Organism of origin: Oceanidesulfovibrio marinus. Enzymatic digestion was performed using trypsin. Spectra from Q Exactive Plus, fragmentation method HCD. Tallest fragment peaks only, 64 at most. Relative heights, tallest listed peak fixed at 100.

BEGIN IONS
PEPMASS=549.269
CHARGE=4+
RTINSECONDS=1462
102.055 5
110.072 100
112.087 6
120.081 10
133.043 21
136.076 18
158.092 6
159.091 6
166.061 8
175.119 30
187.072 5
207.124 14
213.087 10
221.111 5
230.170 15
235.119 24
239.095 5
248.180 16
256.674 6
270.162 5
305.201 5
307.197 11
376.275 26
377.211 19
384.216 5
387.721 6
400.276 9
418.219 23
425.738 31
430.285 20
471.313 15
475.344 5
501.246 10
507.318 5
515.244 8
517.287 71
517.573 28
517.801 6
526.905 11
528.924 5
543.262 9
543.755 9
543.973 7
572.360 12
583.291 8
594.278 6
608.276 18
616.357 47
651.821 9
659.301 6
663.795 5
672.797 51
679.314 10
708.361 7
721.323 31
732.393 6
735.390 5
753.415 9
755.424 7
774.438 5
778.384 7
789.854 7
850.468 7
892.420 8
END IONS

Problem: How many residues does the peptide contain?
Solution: Peptide length = 17 residues.

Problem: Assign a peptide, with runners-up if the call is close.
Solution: (+229.16)-GLATC(+57.02)C(+57.02)HGEEPHVVGWR (confident)

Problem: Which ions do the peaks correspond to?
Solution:
m/z 175.119: y1
m/z 418.219: y3
m/z 517.287: y4
m/z 616.357: y5
m/z 753.415: y6
m/z 377.211: y6++
m/z 850.468: y7
m/z 425.738: y7++
m/z 583.291: y10++
m/z 651.821: y11++
m/z 400.276: b2
m/z 471.313: b3
m/z 572.360: b4
m/z 732.393: b5
m/z 892.420: b6
m/z 515.244: b7++
m/z 543.755: b8++
m/z 608.276: b9++
m/z 672.797: b10++
m/z 721.323: b11++
m/z 789.854: b12++
m/z 526.905: b12+++
m/z 158.092: y1-NH3
m/z 663.795: b10-H2O++
m/z 187.072: int GE
m/z 207.124: int PH-CO
m/z 235.119: int PH
m/z 102.055: imm. E
m/z 110.072: imm. H
m/z 112.087: imm. R-NH3
m/z 133.043: imm. C(cam)
m/z 159.091: imm. W
m/z 230.170: whole tag